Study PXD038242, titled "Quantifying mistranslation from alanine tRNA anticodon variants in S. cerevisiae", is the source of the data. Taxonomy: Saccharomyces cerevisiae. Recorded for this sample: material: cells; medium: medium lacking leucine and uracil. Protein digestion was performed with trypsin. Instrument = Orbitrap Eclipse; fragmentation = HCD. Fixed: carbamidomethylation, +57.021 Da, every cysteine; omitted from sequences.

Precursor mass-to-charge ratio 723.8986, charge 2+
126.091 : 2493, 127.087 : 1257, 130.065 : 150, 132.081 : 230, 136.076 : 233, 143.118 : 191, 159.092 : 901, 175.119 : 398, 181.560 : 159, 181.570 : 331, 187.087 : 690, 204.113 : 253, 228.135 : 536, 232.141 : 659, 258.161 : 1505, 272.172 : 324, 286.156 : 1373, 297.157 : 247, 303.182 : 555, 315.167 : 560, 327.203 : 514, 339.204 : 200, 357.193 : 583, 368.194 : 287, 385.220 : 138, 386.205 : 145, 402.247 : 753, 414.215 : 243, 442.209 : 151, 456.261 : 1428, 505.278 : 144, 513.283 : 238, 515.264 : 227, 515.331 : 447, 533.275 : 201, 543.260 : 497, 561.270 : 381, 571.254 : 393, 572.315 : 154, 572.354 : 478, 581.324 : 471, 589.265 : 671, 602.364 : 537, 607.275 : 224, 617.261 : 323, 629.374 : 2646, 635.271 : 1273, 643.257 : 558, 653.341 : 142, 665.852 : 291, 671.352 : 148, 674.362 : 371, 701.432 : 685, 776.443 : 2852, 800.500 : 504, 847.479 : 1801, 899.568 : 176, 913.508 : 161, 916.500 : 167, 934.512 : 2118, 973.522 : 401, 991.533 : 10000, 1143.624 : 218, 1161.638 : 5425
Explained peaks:
mz,ion
126.091,Imm-K(ac)-NH3
143.118,Imm-K(ac)
159.092,Imm-W
175.119,y1
228.135,internal K[Acetyl]G
232.141,y2
258.161,a2
286.156,b2
297.157,internal K[Acetyl]GS-H2O
315.167,internal K[Acetyl]GS
357.193,internal WK[Acetyl]
385.220,y3-NH3
386.205,internal K[Acetyl]GSA
402.247,y3
414.215,internal WK[Acetyl]G
456.261,b3
513.283,b4
515.331,y4
572.315,y11-H2O(2+)
572.354,y5
581.324,y11(2+)
629.374,y6
653.341,b6-H2O
665.852,y12-NH3(2+)
671.352,b6
674.362,y12(2+)
776.443,y7
847.479,y8
916.500,y9-H2O
934.512,y9
973.522,y10-H2O
991.533,y10
1143.624,y11-H2O
1161.638,y11
Match: VWK[Acetyl]GSAFGGIK[Acetyl]GR
Estimated confidence: fairly confident, 90%
Mods: acetylation on K3 and acetylation on K11; Elemental formula: C67H103N19O17; Calculated monoisotopic mass: 1445.7779 Da; Backbone bonds with an ion: 12 of 12; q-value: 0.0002; Residues the ladder does not order: none